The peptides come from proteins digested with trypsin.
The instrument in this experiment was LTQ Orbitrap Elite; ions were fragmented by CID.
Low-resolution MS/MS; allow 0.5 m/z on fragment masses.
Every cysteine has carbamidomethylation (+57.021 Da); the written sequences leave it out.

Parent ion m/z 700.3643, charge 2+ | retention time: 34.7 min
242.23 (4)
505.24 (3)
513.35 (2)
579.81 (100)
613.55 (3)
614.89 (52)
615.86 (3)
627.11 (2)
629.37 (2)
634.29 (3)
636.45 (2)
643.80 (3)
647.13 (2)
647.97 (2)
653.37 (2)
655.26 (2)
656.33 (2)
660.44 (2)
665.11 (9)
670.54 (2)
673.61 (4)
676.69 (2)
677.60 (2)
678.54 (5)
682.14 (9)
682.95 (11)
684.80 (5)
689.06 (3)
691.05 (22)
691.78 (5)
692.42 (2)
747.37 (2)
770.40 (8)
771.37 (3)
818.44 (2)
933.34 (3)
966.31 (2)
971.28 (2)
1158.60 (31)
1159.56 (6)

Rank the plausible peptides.
  LQPQDALETQTR (confidence 99%)

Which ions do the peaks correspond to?
579.81 [y10^2+], 1158.60 [y10], 691.05 [p-H2O^2+], 1159.56 [y10 iso1], 242.23 [b2], 634.29 [y5], 643.80 [y11^2+], 505.24 [y4], 933.34 [y8], 747.37 [y6], 653.37 [b6], 818.44 [y7]

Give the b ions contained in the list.
b2 and b6.

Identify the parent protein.
mRNA cap guanine-N(7) methyltransferase (Rnmt, Q5U2U7), residues 110 to 121.